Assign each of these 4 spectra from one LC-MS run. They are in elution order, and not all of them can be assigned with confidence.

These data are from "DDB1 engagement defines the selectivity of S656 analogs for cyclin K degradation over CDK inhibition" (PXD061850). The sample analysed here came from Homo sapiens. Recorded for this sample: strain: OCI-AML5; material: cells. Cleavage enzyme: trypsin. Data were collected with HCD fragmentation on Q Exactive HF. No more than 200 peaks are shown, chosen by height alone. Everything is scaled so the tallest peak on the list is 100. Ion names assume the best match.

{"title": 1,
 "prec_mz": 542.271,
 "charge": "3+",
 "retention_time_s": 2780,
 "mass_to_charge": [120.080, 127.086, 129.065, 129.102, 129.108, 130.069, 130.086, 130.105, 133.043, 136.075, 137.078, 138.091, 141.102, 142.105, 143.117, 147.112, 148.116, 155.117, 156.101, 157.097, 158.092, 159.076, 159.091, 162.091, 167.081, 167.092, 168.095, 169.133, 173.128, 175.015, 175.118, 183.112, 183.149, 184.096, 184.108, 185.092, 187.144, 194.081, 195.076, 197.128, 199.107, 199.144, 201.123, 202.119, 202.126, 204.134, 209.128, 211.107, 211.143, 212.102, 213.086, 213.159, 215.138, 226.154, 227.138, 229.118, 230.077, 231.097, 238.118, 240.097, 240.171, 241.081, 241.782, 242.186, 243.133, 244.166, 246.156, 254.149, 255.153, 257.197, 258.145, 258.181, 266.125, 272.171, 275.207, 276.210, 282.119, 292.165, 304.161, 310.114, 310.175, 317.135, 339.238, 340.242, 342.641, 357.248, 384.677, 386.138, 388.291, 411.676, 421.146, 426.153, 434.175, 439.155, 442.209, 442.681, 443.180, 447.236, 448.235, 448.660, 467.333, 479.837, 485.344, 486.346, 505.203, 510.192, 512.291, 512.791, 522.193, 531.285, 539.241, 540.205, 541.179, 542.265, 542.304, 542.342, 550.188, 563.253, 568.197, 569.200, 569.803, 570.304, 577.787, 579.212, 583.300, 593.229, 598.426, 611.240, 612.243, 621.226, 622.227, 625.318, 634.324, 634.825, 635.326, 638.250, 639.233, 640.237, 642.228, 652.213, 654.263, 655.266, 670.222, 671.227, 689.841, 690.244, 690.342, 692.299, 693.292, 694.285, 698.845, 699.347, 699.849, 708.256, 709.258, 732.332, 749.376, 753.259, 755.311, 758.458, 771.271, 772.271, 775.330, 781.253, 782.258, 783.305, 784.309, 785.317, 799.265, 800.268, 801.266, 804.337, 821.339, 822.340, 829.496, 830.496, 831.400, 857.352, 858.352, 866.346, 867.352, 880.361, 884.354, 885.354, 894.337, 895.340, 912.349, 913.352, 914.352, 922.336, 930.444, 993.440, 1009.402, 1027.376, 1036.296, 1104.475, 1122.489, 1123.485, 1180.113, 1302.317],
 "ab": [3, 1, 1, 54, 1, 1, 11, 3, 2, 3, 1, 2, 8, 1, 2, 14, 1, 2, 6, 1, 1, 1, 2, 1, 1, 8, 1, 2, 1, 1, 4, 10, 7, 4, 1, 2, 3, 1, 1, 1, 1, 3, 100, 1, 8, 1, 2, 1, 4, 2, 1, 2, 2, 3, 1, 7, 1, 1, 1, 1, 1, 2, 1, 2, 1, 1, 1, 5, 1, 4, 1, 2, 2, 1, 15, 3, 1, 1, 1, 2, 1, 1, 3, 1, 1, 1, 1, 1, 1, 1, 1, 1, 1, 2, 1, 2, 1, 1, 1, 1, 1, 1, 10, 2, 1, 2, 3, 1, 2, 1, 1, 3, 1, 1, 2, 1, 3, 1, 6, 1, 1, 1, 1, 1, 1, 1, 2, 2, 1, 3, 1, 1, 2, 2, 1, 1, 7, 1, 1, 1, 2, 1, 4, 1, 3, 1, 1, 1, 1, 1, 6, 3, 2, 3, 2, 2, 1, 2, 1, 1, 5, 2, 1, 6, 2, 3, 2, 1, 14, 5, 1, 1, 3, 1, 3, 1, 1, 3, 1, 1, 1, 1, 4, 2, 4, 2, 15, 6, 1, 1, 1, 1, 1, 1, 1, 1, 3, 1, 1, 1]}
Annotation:
y1-H2O	129.102
y1-NH3	130.086
imm(C(cam))	133.043
y1	147.112
y1 iso1	148.116
a2	201.123
a2 iso1	202.126
b2-H2O	211.107
b2	229.118
y2-H2O	257.197
y2-NH3	258.181
y2	275.207
y2 iso1	276.210
int PIK	339.238
int PIK iso1	340.242
y3	388.291
int EDH[+57.0215]-H2O	421.146
int H[+57.0215]AC[+57.0215]	426.153
b7^2+	434.175
int EDH[+57.0215]	439.155
int AC[+57.0215]IP	442.209
y4-H2O	467.333
y4	485.344
y4 iso1	486.346
int EDH[+57.0215]A	510.192
y8^2+	512.291
y8^2+ iso1	512.791
int H[+57.0215]AC[+57.0215]I	539.241
int DH[+57.0215]AC[+57.0215]	541.179
int EEDH[+57.0215]	568.197
int EEDH[+57.0215] iso1	569.200
y9^2+	569.803
y9^2+ iso1	570.304
y5	598.426
y10-H2O^2+	625.318
y10^2+	634.324
y10^2+ iso1	634.825
y10^2+ iso2	635.326
y11-H2O^2+	689.841
y11-H2O^2+ iso1	690.342
y11^2+	698.845
y11^2+ iso1	699.347
y11^2+ iso2	699.849
y6	758.458
y7	829.496
y7 iso1	830.496
b7	867.352
b8	1027.376
Match: DLEEDH[+57.0215]AC[+57.0215]IPIKK
ID confidence: leaning
Also possible: -
Precursor neutral mass: 1623.791 Da

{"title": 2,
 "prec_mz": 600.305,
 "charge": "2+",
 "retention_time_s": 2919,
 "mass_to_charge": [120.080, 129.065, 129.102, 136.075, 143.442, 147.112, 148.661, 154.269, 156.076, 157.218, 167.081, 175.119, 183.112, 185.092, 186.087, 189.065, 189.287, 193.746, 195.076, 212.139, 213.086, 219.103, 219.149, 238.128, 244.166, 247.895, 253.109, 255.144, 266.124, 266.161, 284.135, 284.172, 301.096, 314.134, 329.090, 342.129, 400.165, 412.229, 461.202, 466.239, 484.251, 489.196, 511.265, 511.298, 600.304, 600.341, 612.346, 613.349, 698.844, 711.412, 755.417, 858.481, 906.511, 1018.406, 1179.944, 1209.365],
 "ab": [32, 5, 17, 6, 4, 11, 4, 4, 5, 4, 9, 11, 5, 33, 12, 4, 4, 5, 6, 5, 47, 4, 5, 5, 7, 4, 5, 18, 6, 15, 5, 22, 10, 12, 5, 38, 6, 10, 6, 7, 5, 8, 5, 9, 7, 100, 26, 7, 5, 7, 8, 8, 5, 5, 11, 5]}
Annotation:
imm(F)	120.080
int GA	129.065
y1-H2O	129.102
y1	147.112
a2	185.092
b2-H2O	195.076
b2	213.086
int GAH	266.124
y2-H2O	266.161
y2	284.172
a3	314.134
b3	342.129
y4	412.229
a4	461.202
b4	489.196
y5	511.298
precursor^2+	600.304
y6	612.346
y6 iso1	613.349
y7	711.412
y8	858.481
Match: [+26.0157]-EGEFVTVGAHK
ID confidence: fairly confident
Also possible: -
Monoisotopic mass: 1198.5982 Da
Bond coverage: 8 of 10
Precursor neutral mass: 1198.595 Da

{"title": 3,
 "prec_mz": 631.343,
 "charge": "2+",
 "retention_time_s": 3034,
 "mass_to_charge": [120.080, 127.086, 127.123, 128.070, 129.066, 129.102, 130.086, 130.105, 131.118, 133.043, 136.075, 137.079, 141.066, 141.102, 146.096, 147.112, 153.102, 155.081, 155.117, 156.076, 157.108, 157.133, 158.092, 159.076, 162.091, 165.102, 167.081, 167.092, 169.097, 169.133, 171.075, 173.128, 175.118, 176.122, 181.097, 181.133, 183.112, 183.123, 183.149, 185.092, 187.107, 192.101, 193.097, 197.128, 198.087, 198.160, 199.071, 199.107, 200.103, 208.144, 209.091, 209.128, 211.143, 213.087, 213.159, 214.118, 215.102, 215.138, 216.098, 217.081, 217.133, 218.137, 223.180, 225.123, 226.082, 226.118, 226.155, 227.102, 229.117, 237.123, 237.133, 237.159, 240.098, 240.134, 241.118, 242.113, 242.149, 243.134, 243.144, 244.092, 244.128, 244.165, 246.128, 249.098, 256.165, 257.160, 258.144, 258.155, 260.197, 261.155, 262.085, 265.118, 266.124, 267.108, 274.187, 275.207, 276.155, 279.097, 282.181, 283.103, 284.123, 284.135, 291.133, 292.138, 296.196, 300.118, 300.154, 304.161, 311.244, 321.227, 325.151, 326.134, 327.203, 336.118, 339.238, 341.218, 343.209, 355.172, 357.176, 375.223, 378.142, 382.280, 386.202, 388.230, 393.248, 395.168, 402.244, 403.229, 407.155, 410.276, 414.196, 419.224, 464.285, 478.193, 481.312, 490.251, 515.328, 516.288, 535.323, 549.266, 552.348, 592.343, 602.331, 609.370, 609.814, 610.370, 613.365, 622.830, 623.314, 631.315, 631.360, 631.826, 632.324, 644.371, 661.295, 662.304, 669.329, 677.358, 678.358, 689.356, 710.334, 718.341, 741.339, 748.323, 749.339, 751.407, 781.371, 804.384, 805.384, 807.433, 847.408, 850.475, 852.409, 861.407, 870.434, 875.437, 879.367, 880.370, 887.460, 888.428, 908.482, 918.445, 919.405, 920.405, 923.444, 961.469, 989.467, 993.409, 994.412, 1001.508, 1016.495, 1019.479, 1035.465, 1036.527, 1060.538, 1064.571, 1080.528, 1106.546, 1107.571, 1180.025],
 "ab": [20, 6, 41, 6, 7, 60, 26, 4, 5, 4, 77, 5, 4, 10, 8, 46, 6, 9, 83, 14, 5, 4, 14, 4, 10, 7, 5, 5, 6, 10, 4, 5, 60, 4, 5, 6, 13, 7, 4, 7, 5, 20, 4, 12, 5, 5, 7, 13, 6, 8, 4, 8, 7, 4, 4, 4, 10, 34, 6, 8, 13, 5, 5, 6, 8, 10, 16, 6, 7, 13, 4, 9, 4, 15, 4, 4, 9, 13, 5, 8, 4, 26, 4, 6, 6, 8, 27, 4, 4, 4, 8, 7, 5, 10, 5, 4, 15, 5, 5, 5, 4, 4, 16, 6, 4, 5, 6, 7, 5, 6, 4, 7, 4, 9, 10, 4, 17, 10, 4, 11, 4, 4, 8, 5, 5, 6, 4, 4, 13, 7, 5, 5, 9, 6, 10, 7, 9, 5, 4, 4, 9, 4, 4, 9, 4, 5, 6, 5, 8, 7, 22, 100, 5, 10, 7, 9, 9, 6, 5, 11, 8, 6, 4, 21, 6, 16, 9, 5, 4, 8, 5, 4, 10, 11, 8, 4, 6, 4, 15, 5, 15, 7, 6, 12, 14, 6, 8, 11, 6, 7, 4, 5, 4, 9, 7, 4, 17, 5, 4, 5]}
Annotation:
a1	127.123
y1-H2O	129.102
y1-NH3	130.086
y1-H2O iso1	130.105
imm(Y)	136.075
imm(Y) iso1	137.079
y1	147.112
b1	155.117
a2	198.160
int AAG	200.103
b2-H2O	208.144
b2-NH3	209.128
int AAA	214.118
b2	226.155
int ALA	256.165
y2-H2O	258.144
y2	276.155
a3	311.244
b3-H2O	321.227
int ALAA	327.203
int GYD	336.118
b3	339.238
y3	375.223
a4	382.280
b4-NH3	393.248
int AGYD	407.155
b4	410.276
b5-NH3	464.285
b5	481.312
y4	490.251
b6-NH3	535.323
b6	552.348
b7-NH3	592.343
b7	609.370
b7 iso1	610.370
precursor-NH3^2+	622.830
y6	710.334
y7	781.371
y8	852.409
b9-NH3	870.434
b9	887.460
y9	923.444
y10	1036.527
y11	1107.571
Match: [+26.0157]-KALAAAGYDVEK
ID confidence: fairly confident
Also possible: -
Monoisotopic mass: 1260.6714 Da
Bond coverage: 11 of 11
Precursor neutral mass: 1260.671 Da

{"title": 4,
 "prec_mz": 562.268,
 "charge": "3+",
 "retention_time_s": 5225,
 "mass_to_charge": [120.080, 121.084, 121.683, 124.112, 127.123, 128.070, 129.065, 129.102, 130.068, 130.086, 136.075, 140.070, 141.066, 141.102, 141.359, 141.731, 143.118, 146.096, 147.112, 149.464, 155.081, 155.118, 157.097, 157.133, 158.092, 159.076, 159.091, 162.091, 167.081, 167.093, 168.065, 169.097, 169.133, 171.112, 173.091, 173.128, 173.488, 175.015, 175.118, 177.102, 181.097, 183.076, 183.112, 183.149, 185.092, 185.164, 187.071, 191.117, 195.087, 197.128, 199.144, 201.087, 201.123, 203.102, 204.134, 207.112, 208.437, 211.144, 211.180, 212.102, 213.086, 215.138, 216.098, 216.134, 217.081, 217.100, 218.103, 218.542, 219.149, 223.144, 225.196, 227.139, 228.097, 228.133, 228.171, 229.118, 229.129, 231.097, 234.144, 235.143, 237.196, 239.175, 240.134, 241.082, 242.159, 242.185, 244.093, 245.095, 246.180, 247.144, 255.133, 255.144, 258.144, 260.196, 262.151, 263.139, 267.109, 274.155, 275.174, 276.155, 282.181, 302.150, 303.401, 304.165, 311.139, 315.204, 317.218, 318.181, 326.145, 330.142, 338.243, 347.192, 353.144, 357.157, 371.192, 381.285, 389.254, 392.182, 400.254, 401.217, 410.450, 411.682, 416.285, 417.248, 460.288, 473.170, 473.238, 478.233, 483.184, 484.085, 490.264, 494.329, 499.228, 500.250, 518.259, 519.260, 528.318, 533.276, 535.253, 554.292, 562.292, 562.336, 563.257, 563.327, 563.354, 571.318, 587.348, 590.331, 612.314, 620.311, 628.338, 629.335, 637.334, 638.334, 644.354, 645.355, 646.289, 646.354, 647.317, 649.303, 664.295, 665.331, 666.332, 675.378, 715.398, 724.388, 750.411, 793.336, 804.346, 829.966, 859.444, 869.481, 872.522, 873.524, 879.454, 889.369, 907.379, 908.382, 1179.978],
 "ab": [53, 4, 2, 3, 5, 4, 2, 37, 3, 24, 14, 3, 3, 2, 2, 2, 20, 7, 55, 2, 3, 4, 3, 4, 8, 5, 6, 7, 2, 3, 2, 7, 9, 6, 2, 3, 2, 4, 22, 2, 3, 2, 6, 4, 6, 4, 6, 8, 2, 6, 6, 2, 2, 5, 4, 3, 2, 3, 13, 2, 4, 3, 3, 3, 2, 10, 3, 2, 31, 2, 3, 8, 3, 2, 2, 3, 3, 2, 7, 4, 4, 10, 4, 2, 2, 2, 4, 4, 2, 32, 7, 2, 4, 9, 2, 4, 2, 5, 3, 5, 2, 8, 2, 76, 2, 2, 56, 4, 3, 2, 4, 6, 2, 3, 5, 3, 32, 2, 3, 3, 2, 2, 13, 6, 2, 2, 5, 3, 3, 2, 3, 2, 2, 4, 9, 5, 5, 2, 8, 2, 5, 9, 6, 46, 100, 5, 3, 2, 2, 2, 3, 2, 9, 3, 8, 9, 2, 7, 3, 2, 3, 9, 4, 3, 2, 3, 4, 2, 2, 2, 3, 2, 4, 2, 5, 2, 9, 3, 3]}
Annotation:
imm(F)	120.080
imm(F) iso1	121.084
a1	127.123
y1-H2O	129.102
y2-NH3^2+	130.068
y1-NH3	130.086
y1	147.112
b1	155.118
int IGG	228.133
a2	228.171
int GGE	244.093
y2-H2O	258.144
y2	276.155
int FIG	318.181
y3	347.192
b3	371.192
y4	478.233
a4	490.264
b4-H2O	500.250
b4	518.259
b4 iso1	519.260
y5	535.253
a5	637.334
a5 iso1	638.334
y6-H2O	646.289
b5-H2O	647.317
y6	664.295
b5	665.331
b5 iso1	666.332
y7	793.336
y9-H2O	889.369
y9	907.379
y9 iso1	908.382
Match: [+26.0157]-KTDFFIGGEEGMAEK
ID confidence: leaning
Also possible: -
Precursor neutral mass: 1683.782 Da